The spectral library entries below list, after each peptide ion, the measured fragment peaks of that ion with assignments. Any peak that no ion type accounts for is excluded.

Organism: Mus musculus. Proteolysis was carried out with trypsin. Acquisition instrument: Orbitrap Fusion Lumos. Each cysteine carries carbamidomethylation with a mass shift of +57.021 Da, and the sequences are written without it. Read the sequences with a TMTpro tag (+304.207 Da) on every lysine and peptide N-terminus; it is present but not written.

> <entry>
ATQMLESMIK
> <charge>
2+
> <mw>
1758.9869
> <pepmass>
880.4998
m/z (Th)	rel_int	Annotation
230.113	87	internal TQ
305.214	709	cleaved tag
348.256	283	a1
376.251	459	b1
449.304	110	a2
451.319	999	y1
477.298	176	b2
564.402	210	y2
605.357	412	b3
708.403	112	a4
736.397	301	b4
765.449	130	y4-NH3
782.476	154	y4
849.481	169	b5
911.516	158	y5
978.523	282	b6
1024.602	79	y6
1047.544	123	b7-H2O
1065.554	238	b7
Confidence in the match: 99%

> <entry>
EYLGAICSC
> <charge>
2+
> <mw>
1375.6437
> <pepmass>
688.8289
m/z (Th)	rel_int	Annotation
136.075	59	Imm-Y
179.048	636	y1
248.070	218	y2-H2O
266.080	488	y2
274.121	38	internal IC
305.214	92	cleaved tag
406.262	76	a1
408.100	85	y3-H2O
426.111	117	y3
434.256	441	b1
569.325	117	a2
579.309	43	b2-H2O
597.320	551	b2
682.409	85	a3
710.403	317	b3
767.424	999	b4
810.467	309	a5
838.461	940	b5
923.550	62	a6
951.545	128	b6
Confidence in the match: 99%